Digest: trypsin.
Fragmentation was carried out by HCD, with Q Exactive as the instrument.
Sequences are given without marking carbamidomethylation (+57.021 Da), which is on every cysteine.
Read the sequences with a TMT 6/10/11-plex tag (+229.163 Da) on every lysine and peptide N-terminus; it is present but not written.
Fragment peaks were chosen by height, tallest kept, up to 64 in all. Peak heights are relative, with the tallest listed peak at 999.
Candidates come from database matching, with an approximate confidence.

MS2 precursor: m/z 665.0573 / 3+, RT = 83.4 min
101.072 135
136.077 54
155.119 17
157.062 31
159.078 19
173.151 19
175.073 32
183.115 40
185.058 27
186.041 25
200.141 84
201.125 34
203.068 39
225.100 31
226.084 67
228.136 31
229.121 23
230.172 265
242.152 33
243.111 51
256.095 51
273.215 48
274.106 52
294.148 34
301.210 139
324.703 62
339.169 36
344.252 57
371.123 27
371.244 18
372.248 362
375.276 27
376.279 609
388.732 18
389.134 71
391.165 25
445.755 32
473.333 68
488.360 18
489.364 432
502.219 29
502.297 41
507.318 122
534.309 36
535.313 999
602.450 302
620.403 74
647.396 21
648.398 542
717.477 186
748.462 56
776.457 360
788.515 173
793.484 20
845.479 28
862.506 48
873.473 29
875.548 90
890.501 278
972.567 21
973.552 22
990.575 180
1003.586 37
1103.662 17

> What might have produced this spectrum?
AAYLQNLN[Deamidated]SADLLK [99%]

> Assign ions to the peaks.
535.313 (b(3)), 376.279 (y(1)), 648.398 (b(4)), 489.364 (y(2)), 372.248 (b(2)), 776.457 (b(5)), 602.450 (y(3)), 890.501 (b(6)), 230.172 (whole tag), 717.477 (y(4)), 990.575 (y(7)), 788.515 (y(5)), 301.210 (b(1)), 101.072 (Imm-Q), 507.318 (a(3)), 875.548 (y(6)), 200.141 (int. NL-CO), 620.403 (a(4)), 389.134 (int. N[Deamidated]SAD), 344.252 (a(2)), 748.462 (a(5)), 136.077 (Imm-Y), 274.106 (int. N[Deamidated]SA), 243.111 (int. QN), 256.095 (int. N[Deamidated]SA-H2O), 273.215 (a(1)), 862.506 (a(6)), 203.068 (int. N[Deamidated]S), 1003.586 (b(7)), 201.125 (int. LN[Deamidated]-CO), 242.152 (int. LQ), 175.073 (int. N[Deamidated]S-CO), 228.136 (int. NL), 873.473 (b(6)-NH3), 185.058 (int. N[Deamidated]S-H2O), 229.121 (int. LN[Deamidated]), 973.552 (y(7)-NH3), 972.567 (y(7)-H2O), 159.078 (int. SA), 1103.662 (y(8))

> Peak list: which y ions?
y1, y2, y3, y4, y5, y6, y7 and y8.